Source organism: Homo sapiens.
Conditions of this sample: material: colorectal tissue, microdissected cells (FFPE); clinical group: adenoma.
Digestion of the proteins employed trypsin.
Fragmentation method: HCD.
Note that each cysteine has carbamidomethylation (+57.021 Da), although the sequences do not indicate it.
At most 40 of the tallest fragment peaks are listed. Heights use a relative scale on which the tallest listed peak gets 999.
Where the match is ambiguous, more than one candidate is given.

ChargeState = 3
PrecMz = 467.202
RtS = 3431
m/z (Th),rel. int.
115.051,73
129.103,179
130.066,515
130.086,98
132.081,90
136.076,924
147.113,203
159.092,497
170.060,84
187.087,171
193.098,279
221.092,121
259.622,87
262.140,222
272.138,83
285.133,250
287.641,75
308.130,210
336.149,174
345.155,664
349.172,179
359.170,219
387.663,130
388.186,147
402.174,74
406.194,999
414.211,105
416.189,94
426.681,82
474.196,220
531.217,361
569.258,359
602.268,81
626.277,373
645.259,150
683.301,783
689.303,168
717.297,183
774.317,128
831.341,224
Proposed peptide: DSRDGWGGYGSDK (0.99)
Mods: none; Elemental formula: C58H82N18O23; Theoretical neutral mass: 1398.5800 Da; Share of listed intensity explained: 75%; Cleavages seen: 10 of 12; Measured neutral mass: 1398.584 Da
Labelled peaks: 147.11: y1; 262.14: y2; 349.17: y3; 406.19: y4; 569.26: y5; 285.13: y5++; 626.28: y6; 683.30: y7; 359.17: b3; 474.20: b4; 531.22: b5; 717.30: b6; 774.32: b7; 387.66: b7++; 831.34: b8; 129.10: y1-H2O; 130.09: y1-NH3; 388.19: y4-H2O; 426.68: y8-NH3++; 689.30: a6; 115.05: internal GG; 193.10: internal GY-CO; 221.09: internal GY; 272.14: internal RD; 416.19: internal SRDG; 136.08: immonium Y; 159.09: immonium W